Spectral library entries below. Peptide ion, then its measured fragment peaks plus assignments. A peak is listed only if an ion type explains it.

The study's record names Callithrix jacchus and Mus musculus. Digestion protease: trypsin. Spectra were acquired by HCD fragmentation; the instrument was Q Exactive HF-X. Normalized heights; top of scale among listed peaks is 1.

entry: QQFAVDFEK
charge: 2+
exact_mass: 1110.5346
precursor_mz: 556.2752
mzs: [84.04,84.08,101.07,101.11,102.06,120.08,129.10,130.09,147.11,239.11,240.10,258.14,276.16,423.22,458.20,538.25,637.32,671.31,708.35,855.42]
intensities: [0.47,0.42,0.34,0.05,0.18,1.00,0.60,0.27,0.48,0.22,0.36,0.17,0.14,0.20,0.08,0.30,0.22,0.18,0.25,0.27]
ion: ["imm E-18","imm K-17","a(1)","imm K","imm E","imm F","y(1)-18","y(1)-17","y(1)","b(2)-18","b(2)-17","y(2)-18","y(2)","y(3)","b(4)-17","y(4)","y(5)","b(6)-18","y(6)","y(7)"]
Confidence: 0.99

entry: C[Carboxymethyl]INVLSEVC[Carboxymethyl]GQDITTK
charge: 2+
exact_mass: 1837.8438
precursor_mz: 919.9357
mzs: [129.10,130.09,134.03,147.11,247.11,248.16,275.11,327.20,349.21,371.14,389.15,460.22,462.13,462.30,488.22,577.31,601.29,762.40,911.41,923.41,1022.48,1151.52,1238.55,1351.64]
intensities: [0.17,0.10,0.10,0.19,0.46,0.09,0.28,0.14,0.18,0.09,1.00,0.23,0.07,0.13,0.44,0.07,0.07,0.20,0.09,0.35,0.21,0.13,0.61,0.36]
ion: ["y(1)-18","y(1)-17","a(1)","y(1)","a(2)","y(2)","b(2)","int(INV)","y(3)","b(3)-18","b(3)","a(4)","int(C[Carboxymethyl]GQD)","y(4)","b(4)","y(5)","b(5)","y(7)","precursor-17^2+","y(8)","y(9)","y(10)","y(11)","y(12)"]
Confidence: 0.90

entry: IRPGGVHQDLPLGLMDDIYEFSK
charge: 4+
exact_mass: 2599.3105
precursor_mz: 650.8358
mzs: [183.15,201.12,211.14,216.14,219.08,229.12,234.14,235.11,247.07,249.12,253.17,265.12,268.16,270.19,277.12,293.11,344.15,362.10,381.21,440.18,480.75,492.24,510.26,528.79,537.30,585.82,642.37,670.87,673.32,717.41,727.41,786.40,901.42,907.96,960.50,999.44,1016.45,1073.58,1147.50]
intensities: [0.36,0.30,0.31,0.09,0.07,0.20,0.38,0.08,0.19,0.10,0.18,0.07,0.53,0.23,0.11,0.25,0.12,0.23,0.67,0.07,0.59,0.13,0.46,0.07,1.00,0.24,0.13,0.67,0.96,0.16,0.24,0.32,0.33,0.13,0.36,0.09,0.78,0.61,0.30]
ion: ["int(LP-28)","int(DL-28)","int(LP)","y(2)-18","int(MD-28)","int(DL)","y(2)","int(FS)","int(MD)","int(EF-28)","b(2)-17","int(YE-28)","int(PLG)","b(2)","int(EF)","int(YE)","int(DDI)","int(MDD)","y(3)","int(YEF)","b(9)^2+","y(4)-18","y(4)","b(10)-17^2+","b(10)^2+","b(11)^2+","b(12)^2+","b(13)^2+","y(5)","b(7)","b(14)^2+","y(6)","y(7)","b(17)^2+","b(9)","y(8)-17","y(8)","b(10)","y(9)"]
Confidence: 0.99

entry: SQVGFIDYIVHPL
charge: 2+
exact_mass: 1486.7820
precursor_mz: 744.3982
mzs: [110.07,120.08,132.10,136.08,188.10,199.07,211.14,216.10,229.15,304.17,315.17,348.20,350.22,354.17,355.16,366.21,372.19,392.18,465.28,513.28,856.45,969.53,1173.62,1272.70]
intensities: [0.26,0.46,0.03,0.26,0.04,0.10,0.05,1.00,0.19,0.06,0.09,0.08,0.04,0.03,0.04,0.18,0.05,0.06,0.05,0.05,0.09,0.06,0.09,0.05]
ion: ["imm H","imm F","y(1)","imm Y","a(2)","b(2)-17","y(2)-18","b(2)","y(2)","int(VGF)","b(3)","y(3)-18","int(IVH)","b(4)-18","b(4)-17","y(3)","b(4)","int(IDY)","y(4)","int(YIVH)","y(7)","y(8)","y(10)","y(11)"]
Confidence: 0.99